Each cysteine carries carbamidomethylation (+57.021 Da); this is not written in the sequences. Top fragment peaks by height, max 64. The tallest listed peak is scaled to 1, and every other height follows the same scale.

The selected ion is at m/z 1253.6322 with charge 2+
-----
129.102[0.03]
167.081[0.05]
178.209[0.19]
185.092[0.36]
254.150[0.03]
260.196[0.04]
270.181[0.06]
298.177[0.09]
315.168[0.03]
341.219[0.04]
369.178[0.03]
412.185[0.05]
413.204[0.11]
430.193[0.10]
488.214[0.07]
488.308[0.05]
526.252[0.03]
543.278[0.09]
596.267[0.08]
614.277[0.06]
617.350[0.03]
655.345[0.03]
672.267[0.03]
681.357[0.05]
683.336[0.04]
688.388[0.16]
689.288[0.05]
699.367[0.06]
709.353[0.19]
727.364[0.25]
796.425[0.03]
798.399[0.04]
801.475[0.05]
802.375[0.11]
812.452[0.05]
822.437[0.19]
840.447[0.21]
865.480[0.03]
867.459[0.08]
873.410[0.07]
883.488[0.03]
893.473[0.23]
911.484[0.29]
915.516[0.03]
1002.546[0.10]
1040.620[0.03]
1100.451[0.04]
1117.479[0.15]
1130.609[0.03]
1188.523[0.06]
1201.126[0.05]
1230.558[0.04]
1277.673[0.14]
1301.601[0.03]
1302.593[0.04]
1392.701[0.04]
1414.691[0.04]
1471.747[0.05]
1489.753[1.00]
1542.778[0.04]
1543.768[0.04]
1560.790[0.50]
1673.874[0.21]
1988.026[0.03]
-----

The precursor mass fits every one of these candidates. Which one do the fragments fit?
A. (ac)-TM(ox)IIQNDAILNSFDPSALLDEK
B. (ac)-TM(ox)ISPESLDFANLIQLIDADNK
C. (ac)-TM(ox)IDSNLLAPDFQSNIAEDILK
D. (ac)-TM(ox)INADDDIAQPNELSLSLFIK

Option C.

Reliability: 90%
Ions assigned: 129.102: y1-H2O | 260.196: y2 | 315.168: int SNL | 341.219: int NLL | 430.193: int IDSN | 488.214: int PDFQ | 488.308: y4 | 617.350: y5 | 688.388: y6 | 689.288: int PDFQSN | 801.475: y7 | 915.516: y8 | 1002.546: y9 | 1130.609: y10 | 1277.673: y11 | 1392.701: y12 | 1471.747: y13-H2O | 1489.753: y13 | 1542.778: y14-H2O | 1543.768: y14-NH3 | 1560.790: y14 | 1673.874: y15 | 1988.026: y18